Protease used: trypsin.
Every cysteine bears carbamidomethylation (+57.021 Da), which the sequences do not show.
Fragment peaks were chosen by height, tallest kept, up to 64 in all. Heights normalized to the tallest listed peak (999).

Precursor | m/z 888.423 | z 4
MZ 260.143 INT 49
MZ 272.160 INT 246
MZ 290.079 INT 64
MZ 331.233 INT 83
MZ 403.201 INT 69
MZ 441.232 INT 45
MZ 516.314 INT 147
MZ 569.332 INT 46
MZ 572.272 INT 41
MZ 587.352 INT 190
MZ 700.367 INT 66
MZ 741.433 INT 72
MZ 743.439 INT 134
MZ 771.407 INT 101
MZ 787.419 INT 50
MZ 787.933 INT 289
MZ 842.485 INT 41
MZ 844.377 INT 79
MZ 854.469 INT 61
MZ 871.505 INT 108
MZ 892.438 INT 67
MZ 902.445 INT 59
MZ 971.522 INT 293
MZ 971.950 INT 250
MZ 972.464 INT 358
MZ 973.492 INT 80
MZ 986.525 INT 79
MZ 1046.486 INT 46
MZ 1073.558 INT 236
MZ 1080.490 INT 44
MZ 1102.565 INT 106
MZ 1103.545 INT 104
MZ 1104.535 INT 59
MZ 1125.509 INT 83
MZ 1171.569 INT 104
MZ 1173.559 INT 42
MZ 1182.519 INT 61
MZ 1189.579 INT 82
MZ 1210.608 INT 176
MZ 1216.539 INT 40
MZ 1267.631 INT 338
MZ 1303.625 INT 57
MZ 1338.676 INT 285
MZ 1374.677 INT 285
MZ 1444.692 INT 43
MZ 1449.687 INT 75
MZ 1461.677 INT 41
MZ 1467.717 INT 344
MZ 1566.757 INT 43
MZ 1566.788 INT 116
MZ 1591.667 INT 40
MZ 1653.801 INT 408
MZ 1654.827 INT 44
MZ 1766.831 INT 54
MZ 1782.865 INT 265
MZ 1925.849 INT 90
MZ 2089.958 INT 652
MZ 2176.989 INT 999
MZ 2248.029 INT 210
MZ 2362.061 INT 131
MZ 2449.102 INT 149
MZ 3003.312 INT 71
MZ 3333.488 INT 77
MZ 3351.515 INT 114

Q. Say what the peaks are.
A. y3 +IAK = 331.233; y5 +GQ = 516.314; y6 +A = 587.352; y8 +GV = 743.439; y9 +Q = 871.505; y10 +D = 986.525; y11 +S = 1073.558; y12 +H = 1210.608; y13 +G = 1267.631; y14 +A = 1338.676; y15 +E = 1467.717; y16 +V = 1566.788; y18 +ES = 1782.865; y19++ +C = 971.950; y20 +F = 2089.958; y21 +S = 2176.989; y22 +A = 2248.029; y23 +N = 2362.061; y24 +S = 2449.102; b3 +SIA = 272.160; b4 +M = 403.201; b7 +KPI = 741.433; b8 +T = 842.485; b9 +E = 971.522; b10 +M = 1102.565; b12 +SN = 1303.625; b13 +A = 1374.677; b32 = 3333.488; y9-NH3 = 854.469; y19-NH3 = 1925.849; y21-NH3++ = 1080.490; y24-NH3++ = 1216.539; b14-NH3 = 1444.692; internal-MK = 260.143; internal-CE = 290.079; internal-PITE = 441.232; internal-PITEM = 572.272

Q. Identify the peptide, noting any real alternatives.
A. SIAMKPITEMSNASFCESVEAGHSDQGVAGQIAK
Conf.: near certain, 99%

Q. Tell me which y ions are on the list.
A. y3, y5, y6, y8, y9, y10, y11, y12, y13, y14, y15, y16, y18, y19, y20, y21, y22, y23 and y24.

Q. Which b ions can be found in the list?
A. b3, b4, b7, b8, b9, b10, b12, b13 and b32.

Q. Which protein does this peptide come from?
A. 3'(2'),5'-bisphosphate nucleotidase (SMACR_00652, A0A8S8ZY43), residues 297 to 330.

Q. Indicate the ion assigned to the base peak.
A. m/z 2176.989 = y21; the last 21 residues (SFCESVEAGHSDQGVAGQIAK), charge 1+.